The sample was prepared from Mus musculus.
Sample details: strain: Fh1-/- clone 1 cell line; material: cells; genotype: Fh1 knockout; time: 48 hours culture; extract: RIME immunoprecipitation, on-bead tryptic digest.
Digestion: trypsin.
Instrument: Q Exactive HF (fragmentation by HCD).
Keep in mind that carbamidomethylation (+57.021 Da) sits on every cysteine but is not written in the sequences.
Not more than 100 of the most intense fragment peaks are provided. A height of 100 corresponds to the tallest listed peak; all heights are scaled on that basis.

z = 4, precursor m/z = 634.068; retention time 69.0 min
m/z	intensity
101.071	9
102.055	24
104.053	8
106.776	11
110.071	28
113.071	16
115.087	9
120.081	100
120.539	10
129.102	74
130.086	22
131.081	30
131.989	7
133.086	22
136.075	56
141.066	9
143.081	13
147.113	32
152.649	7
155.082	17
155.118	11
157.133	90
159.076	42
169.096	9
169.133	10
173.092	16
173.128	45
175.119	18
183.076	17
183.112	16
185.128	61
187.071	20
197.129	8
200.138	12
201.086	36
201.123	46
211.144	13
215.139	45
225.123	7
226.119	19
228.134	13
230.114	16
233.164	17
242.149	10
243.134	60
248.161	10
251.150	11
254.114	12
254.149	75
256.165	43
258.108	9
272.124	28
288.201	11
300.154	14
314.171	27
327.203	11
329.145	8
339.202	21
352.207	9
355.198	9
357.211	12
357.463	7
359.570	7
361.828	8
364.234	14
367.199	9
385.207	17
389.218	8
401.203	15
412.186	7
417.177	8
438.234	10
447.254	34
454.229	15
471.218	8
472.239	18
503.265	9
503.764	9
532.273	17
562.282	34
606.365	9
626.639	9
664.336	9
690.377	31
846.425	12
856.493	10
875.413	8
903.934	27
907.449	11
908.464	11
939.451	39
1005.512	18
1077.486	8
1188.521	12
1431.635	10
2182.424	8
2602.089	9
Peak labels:
254.149: b3-H2O
129.102: y1-H2O
256.165: int(AAI)
159.076: b2
939.451: y17^2+
562.282: y5
447.254: y4
147.113: y1
690.377: y6
131.081: a2
272.124: int(EAA)
314.171: int(LEA)
903.934: y16^2+
102.055: immonium E
130.086: y1-NH3
472.239: b5
385.207: int(LEAA)
401.203: b4
454.229: b5-H2O
300.154: int(IAD)
254.114: int(EAA-H2O)
357.211: int(IKD)
846.425: y15^2+
907.449: y17-CH4SO^2+
327.203: int(AAIA)
856.493: y8-H2O
248.161: y2
101.071: immonium Q
626.639: y17^3+
141.066: b2-H2O
664.336: y18^3+
258.108: int(ADA)
329.145: int(AEQ)
104.053: immonium M
What it could be:
- ASLEAAIADAEQRGEM[Oxidation]AIKDAQTK (confidence 99%)
Modifications: oxidation on M16; Theoretical neutral mass: 2532.2490 Da; Share of listed intensity explained: 40%; Protein match: Keratin, type II cytoskeletal 8 (Krt8, P11679); Position in protein: 335-358; Species: Mus musculus; Measured neutral mass: 2532.243 Da; Residues whose order the peaks leave open: A1-S2, L3-E4, A10-I18, A21-Q22